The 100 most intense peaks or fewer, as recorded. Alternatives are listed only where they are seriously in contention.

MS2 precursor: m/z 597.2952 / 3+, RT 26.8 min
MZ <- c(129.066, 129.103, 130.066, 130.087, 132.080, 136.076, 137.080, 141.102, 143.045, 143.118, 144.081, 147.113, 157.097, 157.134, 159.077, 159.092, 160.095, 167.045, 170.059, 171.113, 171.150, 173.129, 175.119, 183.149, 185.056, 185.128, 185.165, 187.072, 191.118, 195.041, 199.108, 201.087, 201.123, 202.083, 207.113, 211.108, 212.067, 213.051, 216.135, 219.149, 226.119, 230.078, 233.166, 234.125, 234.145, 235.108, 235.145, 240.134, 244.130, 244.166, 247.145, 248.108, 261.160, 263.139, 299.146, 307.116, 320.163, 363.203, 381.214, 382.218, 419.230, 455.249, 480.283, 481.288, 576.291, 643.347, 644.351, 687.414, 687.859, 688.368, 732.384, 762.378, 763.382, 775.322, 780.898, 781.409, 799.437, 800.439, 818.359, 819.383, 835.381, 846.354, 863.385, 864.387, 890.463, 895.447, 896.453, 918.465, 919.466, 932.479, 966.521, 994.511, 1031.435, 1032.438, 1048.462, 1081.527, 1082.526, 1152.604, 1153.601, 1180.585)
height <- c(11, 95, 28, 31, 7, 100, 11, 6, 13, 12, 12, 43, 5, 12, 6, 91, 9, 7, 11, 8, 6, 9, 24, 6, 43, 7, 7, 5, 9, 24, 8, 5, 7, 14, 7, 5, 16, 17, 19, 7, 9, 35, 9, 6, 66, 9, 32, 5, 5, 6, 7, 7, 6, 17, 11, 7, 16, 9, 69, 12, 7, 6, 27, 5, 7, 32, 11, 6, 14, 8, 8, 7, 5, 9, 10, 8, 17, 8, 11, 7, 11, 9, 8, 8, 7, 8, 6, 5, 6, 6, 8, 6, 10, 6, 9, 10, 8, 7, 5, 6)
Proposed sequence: DNWYRGAQGVYVFSK, confident, 99%
PTMs: none
Theoretical neutral mass: 1788.8584 Da
Mass error: +3.0 ppm
Bonds covered: 10 of 14
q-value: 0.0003
Taxon: Nitrospira moscoviensis
Observed mass: 1788.864 Da
Order not fixed by the main ion series: D1-N2, Y4-A7
Peak labels:
129.066,int. GA
129.103,y1-18
130.087,y1-17
136.076,imm Y
137.080,imm Y M+1
147.113,y1
157.097,int. GV
159.092,imm W
160.095,imm W M+1
202.083,a2
207.113,int. FS-28
212.067,b2-18
213.051,b2-17
216.135,y2-18
219.149,int. VF-28
230.078,b2
234.145,y2
235.108,int. FS
235.145,int. VY-28
247.145,int. VF
263.139,int. VY
320.163,int. GVY
363.203,y3-18
381.214,y3
382.218,y3 M+1
419.230,int. GVYV
455.249,y8-18^2
480.283,y4
481.288,y4 M+1
643.347,y5
644.351,y5 M+1
687.859,y12^2
775.322,b6-17
780.898,y13^2
799.437,y7
800.439,y7 M+1
835.381,a7
846.354,b7-17
863.385,b7
864.387,b7 M+1
1031.435,b9-17
1032.438,b9-17 M+1
1048.462,b9

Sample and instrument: Sampled organism(s): Nitrospira moscoviensis. Sample conditions: strain: M-1; genome: NZ_CP011801.1; material: cells; medium: NOB mineral salts medium with nitrite; setting: membrane bioreactor, steady state; extract: membrane protein fraction (DDM solubilised). Protease for the digest: trypsin. The spectra were recorded on Q Exactive.